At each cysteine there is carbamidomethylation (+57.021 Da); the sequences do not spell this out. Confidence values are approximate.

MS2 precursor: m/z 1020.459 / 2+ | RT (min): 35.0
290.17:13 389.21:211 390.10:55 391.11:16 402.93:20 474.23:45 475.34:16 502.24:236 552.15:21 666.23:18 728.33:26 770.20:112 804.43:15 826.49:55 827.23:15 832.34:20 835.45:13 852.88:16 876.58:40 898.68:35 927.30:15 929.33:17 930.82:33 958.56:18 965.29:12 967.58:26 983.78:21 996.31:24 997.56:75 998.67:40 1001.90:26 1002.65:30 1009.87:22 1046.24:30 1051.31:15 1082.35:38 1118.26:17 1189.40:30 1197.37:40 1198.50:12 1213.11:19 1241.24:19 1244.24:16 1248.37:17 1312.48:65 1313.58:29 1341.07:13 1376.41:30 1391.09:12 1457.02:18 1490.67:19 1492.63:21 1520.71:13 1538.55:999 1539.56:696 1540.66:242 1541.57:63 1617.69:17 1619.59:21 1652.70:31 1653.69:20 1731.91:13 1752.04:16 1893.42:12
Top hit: CEVIPEN[+0.9840]DCAWIEIYK, probability 0.95
Modified residues: deamidation on N7
Formula: C90H134N20O30S2
Calculated mass: 2038.9016 Da
Intensity explained: 66%
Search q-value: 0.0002
Neutral mass: 2038.903 Da
Order not fixed by the main ion series: C1-V3, P5-E6, C9-A10, W11-I12, E13-K16
Peak assignments: 1538.55 y12, 1539.56 y12 M+1, 502.24 b4, 389.21 b3, 770.20 y12++, 1312.48 y10, 390.10 b3 M+1, 474.23 a4, 1197.37 y9, 1082.35 y8, 1189.40 b10, 1313.58 y10 M+1, 728.33 b6, 552.15 y4, 1198.50 y9 M+1

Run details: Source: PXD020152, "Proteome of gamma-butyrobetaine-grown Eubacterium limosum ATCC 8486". Species sampled: Eubacterium limosum. Conditions of this sample: strain: ATCC 8486; genome: CP019962.1; material: cells; treatment: gamma-butyrobetaine as growth substrate; dose: 50 mM; medium: defined anaerobic low salt medium. Protein digestion was performed with trypsin. Instrument of acquisition: Orbitrap Fusion. Expect fragment mass errors of up to 0.5 m/z.